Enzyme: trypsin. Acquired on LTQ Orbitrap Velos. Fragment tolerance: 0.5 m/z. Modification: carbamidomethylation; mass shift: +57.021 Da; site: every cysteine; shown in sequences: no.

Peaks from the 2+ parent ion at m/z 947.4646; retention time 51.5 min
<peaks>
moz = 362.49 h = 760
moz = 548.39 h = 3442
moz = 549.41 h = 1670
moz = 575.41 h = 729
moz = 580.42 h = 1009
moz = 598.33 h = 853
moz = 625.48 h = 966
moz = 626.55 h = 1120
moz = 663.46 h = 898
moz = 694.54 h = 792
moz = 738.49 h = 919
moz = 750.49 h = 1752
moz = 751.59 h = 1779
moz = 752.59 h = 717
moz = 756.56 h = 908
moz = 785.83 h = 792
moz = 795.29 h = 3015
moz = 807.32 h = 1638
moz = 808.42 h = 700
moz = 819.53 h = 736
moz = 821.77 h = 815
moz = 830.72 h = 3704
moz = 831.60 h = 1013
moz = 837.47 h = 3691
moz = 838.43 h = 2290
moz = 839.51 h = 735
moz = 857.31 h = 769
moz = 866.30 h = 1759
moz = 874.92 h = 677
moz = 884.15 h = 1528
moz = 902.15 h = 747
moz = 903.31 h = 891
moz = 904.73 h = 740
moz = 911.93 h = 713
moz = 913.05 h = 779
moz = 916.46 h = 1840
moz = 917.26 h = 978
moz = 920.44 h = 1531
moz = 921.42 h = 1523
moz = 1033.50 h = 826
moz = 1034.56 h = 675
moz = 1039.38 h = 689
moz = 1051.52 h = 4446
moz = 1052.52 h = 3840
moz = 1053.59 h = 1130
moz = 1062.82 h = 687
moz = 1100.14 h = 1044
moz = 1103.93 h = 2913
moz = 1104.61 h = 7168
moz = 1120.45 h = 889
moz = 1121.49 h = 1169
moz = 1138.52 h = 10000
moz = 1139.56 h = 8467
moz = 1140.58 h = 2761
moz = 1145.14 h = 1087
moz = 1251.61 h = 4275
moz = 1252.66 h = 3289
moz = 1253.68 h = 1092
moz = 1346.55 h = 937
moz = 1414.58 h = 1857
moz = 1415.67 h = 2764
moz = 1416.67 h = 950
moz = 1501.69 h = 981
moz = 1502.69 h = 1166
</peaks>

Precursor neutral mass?
Take the m/z, subtract 1.00728, multiply what remains by 2, and you get 1892.915 Da.

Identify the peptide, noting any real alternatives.
YAASSYLSLTSSDWKSK
Reliability: 99%
Competing matches: nothing close

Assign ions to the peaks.
| m/z | ion |
|---|---|
| 548.39 | y(4) |
| 663.46 | y(5) |
| 750.49 | y(6) |
| 837.47 | y(7) |
| 1051.52 | y(9) |
| 1138.52 | y(10) |
| 1251.61 | y(11) |
| 626.55 | y(11)^2 |
| 1414.58 | y(12) |
| 1501.69 | y(13) |
| 751.59 | y(13)^2 |
| 795.29 | y(14)^2 |
| 830.72 | y(15)^2 |
| 756.56 | b(7) |
| 1346.55 | b(13) |
| 819.53 | y(7)-H2O |
| 920.44 | y(8)-H2O |
| 1033.50 | y(9)-H2O |
| 1120.45 | y(10)-H2O |
| 1121.49 | y(10)-NH3 |
| 785.83 | y(14)-H2O^2 |
| 738.49 | b(7)-H2O |
| 1039.38 | b(10)-H2O |
| 549.41 | y(4) isotope |
| 838.43 | y(7) isotope |
| 1139.56 | y(10) isotope |
| 1252.66 | y(11) isotope |

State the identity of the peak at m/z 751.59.
The peak at m/z 751.59 is assigned to y(13)^2, which represents the last 13 residues (SYLSLTSSDWKSK), charge 2+.

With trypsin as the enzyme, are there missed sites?
Missed cleavages: 1; C-terminal to K15.

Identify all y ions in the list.
y4, y5, y6, y7, y9, y10, y11, y12, y13, y14 and y15.